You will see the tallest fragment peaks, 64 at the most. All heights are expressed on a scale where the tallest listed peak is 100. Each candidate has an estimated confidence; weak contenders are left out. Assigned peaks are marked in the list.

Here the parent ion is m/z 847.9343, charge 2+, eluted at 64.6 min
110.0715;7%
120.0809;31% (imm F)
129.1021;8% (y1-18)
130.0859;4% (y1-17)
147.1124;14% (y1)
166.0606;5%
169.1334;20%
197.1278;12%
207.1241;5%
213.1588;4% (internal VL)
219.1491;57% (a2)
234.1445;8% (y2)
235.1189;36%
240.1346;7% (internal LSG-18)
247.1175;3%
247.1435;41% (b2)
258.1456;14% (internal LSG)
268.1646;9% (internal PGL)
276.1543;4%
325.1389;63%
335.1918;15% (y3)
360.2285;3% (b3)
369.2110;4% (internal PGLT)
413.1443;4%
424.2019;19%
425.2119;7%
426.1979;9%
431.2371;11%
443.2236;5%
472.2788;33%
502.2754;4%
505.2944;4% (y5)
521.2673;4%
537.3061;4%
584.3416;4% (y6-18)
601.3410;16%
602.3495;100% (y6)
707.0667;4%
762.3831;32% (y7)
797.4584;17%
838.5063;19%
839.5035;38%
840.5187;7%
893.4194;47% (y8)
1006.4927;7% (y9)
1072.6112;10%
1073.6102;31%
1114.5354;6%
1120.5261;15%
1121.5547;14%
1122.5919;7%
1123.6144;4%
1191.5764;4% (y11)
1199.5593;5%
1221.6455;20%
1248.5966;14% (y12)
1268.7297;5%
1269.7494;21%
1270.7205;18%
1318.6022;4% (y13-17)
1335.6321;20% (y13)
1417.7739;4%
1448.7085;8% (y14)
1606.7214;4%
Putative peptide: FVLSGANIMC(cam)PGLTSK [very strong]
Elemental formula: C74H123N19O22S2
Calculated monoisotopic mass: 1693.8531 Da
Mass error: +0.5 ppm
Cleavages seen: 12 of 15
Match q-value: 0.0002
Source protein: Malignant T-cell-amplified sequence 1 homolog (726009, A0A7M7FXY4)
Position in protein: 105-120
Protein's organism: Apis mellifera
Observed mass: 1693.854 Da

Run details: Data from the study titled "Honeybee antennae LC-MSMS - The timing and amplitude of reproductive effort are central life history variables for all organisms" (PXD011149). Species sampled: Apis mellifera. Cleaved with trypsin. Tandem mass spectra were obtained on Q Exactive.